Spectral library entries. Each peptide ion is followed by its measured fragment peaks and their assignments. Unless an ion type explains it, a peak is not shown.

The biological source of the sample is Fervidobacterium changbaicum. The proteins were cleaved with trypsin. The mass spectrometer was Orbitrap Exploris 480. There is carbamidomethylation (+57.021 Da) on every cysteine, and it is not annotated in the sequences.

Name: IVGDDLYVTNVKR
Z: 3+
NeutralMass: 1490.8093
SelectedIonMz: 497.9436
mass: [136.075, 175.118, 185.164, 213.160, 288.083, 516.323, 617.373, 716.441, 879.505]
height: [38, 25, 100, 35, 19, 6, 26, 29, 33]
assignment: ["imm Y", "y1", "a2", "b2", "GDD internal", "y4", "y5", "y6", "y7"]
Probability correct: 99%